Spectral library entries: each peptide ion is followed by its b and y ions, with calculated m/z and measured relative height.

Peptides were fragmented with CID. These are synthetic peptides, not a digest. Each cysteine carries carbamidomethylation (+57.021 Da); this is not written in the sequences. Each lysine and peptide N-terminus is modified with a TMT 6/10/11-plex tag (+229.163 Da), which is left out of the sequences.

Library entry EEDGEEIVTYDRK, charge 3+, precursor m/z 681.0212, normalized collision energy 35
m=719.891 i=100 "y10++"
m=603.282 i=51 "b3+"
m=841.925 i=43 "y12++"
m=266.692 i=37 "y2++"
m=918.389 i=31 "b6+"
m=660.304 i=25 "b4+"
m=562.337 i=22 "y7++"
m=626.859 i=17 "y8++"
m=777.404 i=17 "y11++"
m=1509.679 i=15 "b11+"
m=376.276 i=13 "y1+"
m=1031.473 i=12 "b7+"
m=789.346 i=11 "b5+"
m=359.213 i=8 "b1+"
m=488.255 i=8 "b2+"
m=532.377 i=8 "y2+"
m=833.394 i=8 "b12++"
m=1130.542 i=7 "b8+"
m=505.795 i=6 "y6++"
m=647.404 i=5 "y3+"
m=911.515 i=5 "y5+"
m=456.261 i=3 "y5++"
m=810.467 i=3 "y4+"
m=1010.583 i=2 "y6+"
m=1123.667 i=2 "y7+"
m=691.380 i=1 "y9++"
m=1231.589 i=1 "b9+"

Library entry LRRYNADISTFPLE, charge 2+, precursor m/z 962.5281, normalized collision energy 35
m=559.817 i=100 "b7++"
m=1118.627 i=46 "b7+"
m=889.002 i=29 "b13++"
m=932.563 i=27 "b5+"
m=783.933 i=23 "b11++"
m=693.345 i=18 "y6+"
m=921.456 i=18 "y8+"
m=358.197 i=16 "y3+"
m=832.460 i=14 "b12++"
m=806.429 i=13 "y7+"
m=616.359 i=7 "b8++"
m=505.266 i=5 "y4+"
m=710.399 i=5 "b10++"
m=659.875 i=4 "b9++"
m=791.405 i=4 "y13++"
m=818.520 i=4 "b4+"
m=1003.600 i=4 "b6+"
m=499.355 i=3 "b2+"
m=1231.711 i=3 "b8+"
m=1425.701 i=3 "y12+"
m=1581.802 i=3 "y13+"
m=343.254 i=2 "b1+"
m=655.456 i=2 "b3+"
m=713.354 i=1 "y12++"
m=1106.536 i=1 "y10+"
m=1566.859 i=1 "b11+"

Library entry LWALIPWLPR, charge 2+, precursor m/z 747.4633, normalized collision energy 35
m=668.388 i=100 "y5+"
m=826.539 i=96 "b5+"
m=1151.672 i=90 "y9+"
m=713.455 i=60 "b4+"
m=965.593 i=45 "y8+"
m=343.254 i=43 "b1+"
m=600.371 i=37 "b3+"
m=894.556 i=35 "y7+"
m=529.334 i=34 "b2+"
m=781.472 i=28 "y6+"
m=1222.755 i=10 "b8+"
m=1109.671 i=8 "b7+"
m=272.172 i=7 "y2+"
m=571.335 i=4 "y4+"
m=385.256 i=3 "y3+"
m=1319.808 i=2 "b9+"
m=576.340 i=1 "y9++"
m=923.592 i=1 "b6+"

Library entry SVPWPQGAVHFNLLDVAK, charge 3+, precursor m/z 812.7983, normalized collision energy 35
m=775.409 i=100 "b12++"
m=946.007 i=100 "b15++"
m=831.951 i=80 "b13++"
m=774.492 i=74 "y5+"
m=1151.641 i=68 "b9+"
m=661.408 i=63 "y4+"
m=699.403 i=62 "b4+"
m=888.493 i=53 "b14++"
m=1001.619 i=52 "y7+"
m=644.854 i=50 "b10++"
m=546.381 i=49 "y3+"
m=718.388 i=45 "b11++"
m=1148.688 i=45 "y8+"
m=995.541 i=44 "b16++"
m=869.496 i=41 "y14++"
m=1031.060 i=38 "b17++"
m=643.377 i=37 "y9++"
m=376.276 i=35 "y1+"
m=447.313 i=35 "y2+"
m=887.576 i=29 "y6+"
m=1052.573 i=28 "b8+"
m=416.271 i=27 "b2+"
m=1011.062 i=26 "y16++"
m=1285.747 i=18 "y9+"
m=756.940 i=16 "y12++"
m=981.536 i=13 "b7+"
m=924.514 i=11 "b6+"
m=317.202 i=10 "b1+"
m=728.430 i=10 "y11++"
m=796.456 i=8 "b5+"
m=692.911 i=7 "y10++"
m=513.323 i=6 "b3+"
m=1060.596 i=6 "y17++"
m=962.536 i=5 "y15++"
m=1288.700 i=4 "b10+"
m=1384.815 i=3 "y10+"
m=331.208 i=2 "y4++"
m=444.292 i=2 "y6++"
m=501.313 i=1 "y7++"
m=574.847 i=1 "y8++"
m=820.970 i=1 "y13++"
m=1512.874 i=1 "y12+"

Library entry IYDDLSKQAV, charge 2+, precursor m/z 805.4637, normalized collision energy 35
m=711.406 i=100 "b8++"
m=736.371 i=85 "b4+"
m=621.345 i=84 "b3+"
m=989.583 i=72 "y7+"
m=874.556 i=71 "y6+"
m=746.924 i=69 "b9++"
m=1267.673 i=42 "y9+"
m=647.376 i=38 "b7++"
m=343.254 i=25 "b1+"
m=761.472 i=24 "y5+"
m=1104.610 i=19 "y8+"
m=674.440 i=14 "y4+"
m=506.318 i=12 "b2+"
m=849.456 i=12 "b5+"
m=936.488 i=8 "b6+"
m=634.340 i=4 "y9++"
m=1293.745 i=2 "b7+"